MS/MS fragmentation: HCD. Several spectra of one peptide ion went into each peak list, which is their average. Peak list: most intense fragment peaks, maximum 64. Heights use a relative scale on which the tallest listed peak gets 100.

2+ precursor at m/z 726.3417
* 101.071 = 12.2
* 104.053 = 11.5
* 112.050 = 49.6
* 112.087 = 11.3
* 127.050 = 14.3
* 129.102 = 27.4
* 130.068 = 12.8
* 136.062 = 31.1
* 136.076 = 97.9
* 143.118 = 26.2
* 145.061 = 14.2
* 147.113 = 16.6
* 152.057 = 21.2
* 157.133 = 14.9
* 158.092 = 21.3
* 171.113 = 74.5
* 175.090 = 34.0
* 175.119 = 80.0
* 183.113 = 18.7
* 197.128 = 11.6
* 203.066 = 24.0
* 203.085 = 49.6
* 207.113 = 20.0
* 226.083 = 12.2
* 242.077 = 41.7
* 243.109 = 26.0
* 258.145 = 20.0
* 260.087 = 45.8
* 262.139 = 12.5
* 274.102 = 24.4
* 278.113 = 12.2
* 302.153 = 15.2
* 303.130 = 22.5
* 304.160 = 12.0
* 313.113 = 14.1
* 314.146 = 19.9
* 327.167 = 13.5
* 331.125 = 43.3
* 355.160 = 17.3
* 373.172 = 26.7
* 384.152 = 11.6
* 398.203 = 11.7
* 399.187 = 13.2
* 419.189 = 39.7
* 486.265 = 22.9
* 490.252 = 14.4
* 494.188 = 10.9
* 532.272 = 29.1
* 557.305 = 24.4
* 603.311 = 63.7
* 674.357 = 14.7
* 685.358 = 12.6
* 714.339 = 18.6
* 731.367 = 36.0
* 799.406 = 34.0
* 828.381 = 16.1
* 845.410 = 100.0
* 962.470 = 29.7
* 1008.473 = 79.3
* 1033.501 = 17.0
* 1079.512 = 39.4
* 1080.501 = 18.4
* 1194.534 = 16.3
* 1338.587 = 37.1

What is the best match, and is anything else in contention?
IGSDAYNQALS[Formyl]ER
Confidence: very strong, 99%

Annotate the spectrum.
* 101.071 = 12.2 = immonium Q
* 104.053 = 11.5 = ?
* 112.050 = 49.6 = ?
* 112.087 = 11.3 = immonium R-NH3
* 127.050 = 14.3 = int GS-H2O
* 129.102 = 27.4 = ?
* 130.068 = 12.8 = ?
* 136.062 = 31.1 = ?
* 136.076 = 97.9 = immonium Y
* 143.118 = 26.2 = a2
* 145.061 = 14.2 = int GS
* 147.113 = 16.6 = ?
* 152.057 = 21.2 = ?
* 157.133 = 14.9 = ?
* 158.092 = 21.3 = y1-NH3
* 171.113 = 74.5 = b2
* 175.090 = 34.0 = ?
* 175.119 = 80.0 = y1
* 183.113 = 18.7 = ?
* 197.128 = 11.6 = ?
* 203.066 = 24.0 = int SD
* 203.085 = 49.6 = ?
* 207.113 = 20.0 = ?
* 226.083 = 12.2 = ?
* 242.077 = 41.7 = int GSD-H2O
* 243.109 = 26.0 = int NQ
* 258.145 = 20.0 = b3
* 260.087 = 45.8 = int GSD
* 262.139 = 12.5 = ?
* 274.102 = 24.4 = int SDA
* 278.113 = 12.2 = int YN
* 302.153 = 15.2 = ?
* 303.130 = 22.5 = ?
* 304.160 = 12.0 = y2
* 313.113 = 14.1 = ?
* 314.146 = 19.9 = int NQA
* 327.167 = 13.5 = ?
* 331.125 = 43.3 = int GSDA
* 355.160 = 17.3 = b4-H2O
* 373.172 = 26.7 = b4
* 384.152 = 11.6 = ?
* 398.203 = 11.7 = ?
* 399.187 = 13.2 = ?
* 419.189 = 39.7 = y3
* 486.265 = 22.9 = ?
* 490.252 = 14.4 = ?
* 494.188 = 10.9 = ?
* 532.272 = 29.1 = y4
* 557.305 = 24.4 = ?
* 603.311 = 63.7 = y5
* 674.357 = 14.7 = ?
* 685.358 = 12.6 = ?
* 714.339 = 18.6 = y6-NH3
* 731.367 = 36.0 = y6
* 799.406 = 34.0 = ?
* 828.381 = 16.1 = y7-NH3
* 845.410 = 100.0 = y7
* 962.470 = 29.7 = ?
* 1008.473 = 79.3 = y8
* 1033.501 = 17.0 = b10
* 1079.512 = 39.4 = y9
* 1080.501 = 18.4 = y9 iso1
* 1194.534 = 16.3 = y10
* 1338.587 = 37.1 = y12